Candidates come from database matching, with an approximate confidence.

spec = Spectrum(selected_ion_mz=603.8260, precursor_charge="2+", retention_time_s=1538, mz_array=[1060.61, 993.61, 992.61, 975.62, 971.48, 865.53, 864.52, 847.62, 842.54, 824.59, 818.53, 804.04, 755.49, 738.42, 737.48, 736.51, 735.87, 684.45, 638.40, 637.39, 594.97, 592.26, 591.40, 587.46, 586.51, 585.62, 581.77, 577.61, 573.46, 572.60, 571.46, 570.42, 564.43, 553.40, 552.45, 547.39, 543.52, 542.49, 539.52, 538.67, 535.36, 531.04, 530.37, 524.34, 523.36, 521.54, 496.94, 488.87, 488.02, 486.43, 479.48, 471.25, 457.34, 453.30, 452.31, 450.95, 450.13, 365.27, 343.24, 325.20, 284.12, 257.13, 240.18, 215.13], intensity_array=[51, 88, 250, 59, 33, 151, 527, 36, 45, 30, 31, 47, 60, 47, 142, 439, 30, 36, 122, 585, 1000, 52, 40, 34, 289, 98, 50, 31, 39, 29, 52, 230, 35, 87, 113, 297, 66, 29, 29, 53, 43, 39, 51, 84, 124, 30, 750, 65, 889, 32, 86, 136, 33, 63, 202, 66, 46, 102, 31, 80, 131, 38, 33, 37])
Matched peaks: [(215.13, "b2"), (325.20, "b3-18"), (343.24, "b3"), (365.27, "y3"), (452.31, "y4"), (471.25, "b4"), (488.02, "y9-18(2+)"), (496.94, "y9(2+)"), (523.36, "y5"), (547.39, "y10(2+)"), (552.45, "b5-18"), (570.42, "b5"), (571.46, "b5 isotope"), (594.97, "prec-18(2+)"), (637.39, "y6"), (638.40, "y6 isotope"), (684.45, "b6"), (736.51, "y7"), (755.49, "b7"), (842.54, "b8"), (864.52, "y8"), (865.53, "y8 isotope"), (971.48, "b9-18"), (975.62, "y9-17"), (992.61, "y9"), (993.61, "y9 isotope"), (1060.61, "b10")]
Match: LTQQVNASFAK
Probability: 99%
Modified residues: none | Elemental formula: C53H87N15O17 | Calculated monoisotopic mass: 1205.6404 Da | Mass error: -2.5 ppm | Cleavages seen: 9 of 10 | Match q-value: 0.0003 | Observed mass: 1205.637 Da

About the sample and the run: Protein cleavage by trypsin. Peptides were fragmented with CID and the spectra were recorded on LTQ Orbitrap Velos. Low-resolution MS/MS; allow 0.5 m/z on fragment masses.